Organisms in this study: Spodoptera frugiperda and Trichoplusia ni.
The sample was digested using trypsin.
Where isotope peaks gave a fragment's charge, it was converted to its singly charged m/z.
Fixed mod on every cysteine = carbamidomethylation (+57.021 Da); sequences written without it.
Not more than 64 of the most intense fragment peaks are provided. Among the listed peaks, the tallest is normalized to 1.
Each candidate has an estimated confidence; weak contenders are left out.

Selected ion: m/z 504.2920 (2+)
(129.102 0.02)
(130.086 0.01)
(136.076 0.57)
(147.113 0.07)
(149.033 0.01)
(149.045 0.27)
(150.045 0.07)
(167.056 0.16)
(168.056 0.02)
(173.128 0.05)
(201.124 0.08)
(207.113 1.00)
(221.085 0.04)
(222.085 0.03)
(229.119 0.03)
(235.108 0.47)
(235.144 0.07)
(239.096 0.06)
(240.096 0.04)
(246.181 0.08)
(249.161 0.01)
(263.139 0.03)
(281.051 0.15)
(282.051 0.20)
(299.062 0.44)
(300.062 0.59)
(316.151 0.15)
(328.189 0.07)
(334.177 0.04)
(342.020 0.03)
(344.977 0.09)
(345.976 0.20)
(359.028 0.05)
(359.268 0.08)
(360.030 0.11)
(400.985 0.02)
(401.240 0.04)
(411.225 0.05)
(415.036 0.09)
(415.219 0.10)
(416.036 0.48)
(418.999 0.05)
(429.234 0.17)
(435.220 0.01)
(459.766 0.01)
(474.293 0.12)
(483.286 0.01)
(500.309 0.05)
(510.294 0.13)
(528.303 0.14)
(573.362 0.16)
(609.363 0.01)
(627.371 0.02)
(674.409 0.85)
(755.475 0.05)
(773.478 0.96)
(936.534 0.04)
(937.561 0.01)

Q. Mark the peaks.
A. 147.113 [y1]; 246.181 [y2]; 359.268 [y3]; 474.293 [y4]; 573.362 [y5]; 674.409 [y6]; 773.478 [y7]; 936.534 [y8]; 235.108 [b2]; 334.177 [b3]; 435.220 [b4]; 129.102 [y1-H2O]; 130.086 [y1-NH3]; 755.475 [y7-H2O]; 459.766 [y8-H2O²⁺]; 207.113 [a2]; 173.128 [internal-VT-CO]; 201.124 [internal-VT]; 229.119 [internal-DL]; 235.144 [internal-YV-CO]; 263.139 [internal-YV]; 316.151 [internal-TVD]; 328.189 [internal-VDL]; 415.219 [internal-VTVD]; 429.234 [internal-TVDL]; 136.076 [imm(Y)]

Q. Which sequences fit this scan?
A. AYVTVDLVK 99%

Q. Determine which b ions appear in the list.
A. b2, b3 and b4.

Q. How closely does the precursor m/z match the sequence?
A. The theoretical value, m/z 504.2922, yields a relative error of -0.4 ppm.

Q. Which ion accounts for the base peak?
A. mz=207.113; ion=a2; description=the first 2 residues (AY), charge 1+, minus CO

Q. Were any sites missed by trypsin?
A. Missed cleavages: none.